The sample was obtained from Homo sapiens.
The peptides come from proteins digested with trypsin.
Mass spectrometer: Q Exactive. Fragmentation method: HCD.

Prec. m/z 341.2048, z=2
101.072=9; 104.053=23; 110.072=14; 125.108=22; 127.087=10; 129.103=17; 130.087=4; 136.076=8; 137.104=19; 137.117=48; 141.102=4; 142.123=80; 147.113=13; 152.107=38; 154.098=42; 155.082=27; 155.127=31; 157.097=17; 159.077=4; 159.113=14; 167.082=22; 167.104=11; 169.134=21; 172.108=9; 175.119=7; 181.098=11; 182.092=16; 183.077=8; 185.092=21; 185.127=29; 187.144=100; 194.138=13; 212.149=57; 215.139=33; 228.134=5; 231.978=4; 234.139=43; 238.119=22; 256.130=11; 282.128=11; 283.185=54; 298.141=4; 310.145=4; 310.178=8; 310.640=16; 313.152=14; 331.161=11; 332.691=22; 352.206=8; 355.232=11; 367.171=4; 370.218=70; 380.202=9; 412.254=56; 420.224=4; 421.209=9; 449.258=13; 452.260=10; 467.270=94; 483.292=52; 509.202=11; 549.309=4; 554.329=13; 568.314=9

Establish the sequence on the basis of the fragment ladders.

The precursor ion at m/z 341.2048 carries charge 2+, so its neutral mass is 680.395 Da.

y series, C-terminal end first, starting from the mass of water plus a proton (19.018):
y1 155.127: +136.109 = K(+8.01)
y2 212.149: +57.022 = G
y3 283.185: +71.036 = A
y4 370.218: +87.033 = S
y5 467.270: +97.052 = P
y6 568.314: +101.044 = T
Last y ion to whole peptide (MH+): 113.09 = L/I

The spectrum matches LTPSAGK[Label:13C(6)15N(2)], whose calculated mass is 680.395 Da. These steps cannot tell L from I.

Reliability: 0.99
Peak assignments: {"187.144": "a2", "467.270": "y5", "370.218": "y4", "212.149": "y2", "283.185": "y3", "137.117": "y1-H2O", "234.139": "y5++", "215.139": "b2", "155.127": "y1", "238.119": "PSA-H2O internal", "332.691": "precursor-NH3++", "313.152": "PSAG internal", "449.258": "y5-H2O", "194.138": "y2-H2O", "256.130": "PSA internal", "568.314": "y6", "352.206": "y4-H2O"}